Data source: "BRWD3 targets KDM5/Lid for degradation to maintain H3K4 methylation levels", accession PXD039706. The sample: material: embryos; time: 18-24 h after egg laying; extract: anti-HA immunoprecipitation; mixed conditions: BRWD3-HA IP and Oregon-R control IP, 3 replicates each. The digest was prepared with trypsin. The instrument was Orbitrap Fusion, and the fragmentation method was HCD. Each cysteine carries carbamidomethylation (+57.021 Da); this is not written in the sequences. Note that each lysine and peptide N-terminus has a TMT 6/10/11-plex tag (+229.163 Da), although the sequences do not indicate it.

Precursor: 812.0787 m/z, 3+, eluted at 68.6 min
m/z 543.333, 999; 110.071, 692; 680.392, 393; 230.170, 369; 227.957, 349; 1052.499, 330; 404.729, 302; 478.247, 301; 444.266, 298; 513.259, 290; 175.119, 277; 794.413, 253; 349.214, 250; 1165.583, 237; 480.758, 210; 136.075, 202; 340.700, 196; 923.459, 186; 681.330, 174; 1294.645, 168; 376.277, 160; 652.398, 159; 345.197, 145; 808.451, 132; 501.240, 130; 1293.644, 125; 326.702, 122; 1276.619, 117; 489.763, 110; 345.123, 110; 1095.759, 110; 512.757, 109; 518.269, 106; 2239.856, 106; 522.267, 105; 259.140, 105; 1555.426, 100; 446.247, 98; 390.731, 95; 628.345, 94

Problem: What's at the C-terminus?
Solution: Arginine, symbol R.

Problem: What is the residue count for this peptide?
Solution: Residue count: 19.

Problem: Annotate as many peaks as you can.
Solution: 175.119 = y1 +R, 518.269 = y5, 681.330 = y6 +Y, 794.413 = y7 +L, 923.459 = y8 +E, 1052.499 = y9 +E, 1165.583 = y10 +L, 1293.644 = y11 +Q, 345.197 = b1 +D, 444.266 = b2 +V, 543.333 = b3 +V, 680.392 = b4 +H, 340.700 = b4++, 808.451 = b5 +Q, 404.729 = b5++, 478.247 = b6++ +M[Oxidation], 259.140 = y2-NH3, 501.240 = y5-NH3, 1276.619 = y11-NH3, 512.757 = b7-H2O++, 652.398 = a4, 110.071 = imm H, 136.075 = imm Y, 230.170 = tag ion, 1294.645 = y11 13C

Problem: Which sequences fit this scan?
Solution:
1. DVVHQM[Oxidation]SVQLEELYNGATR (99%)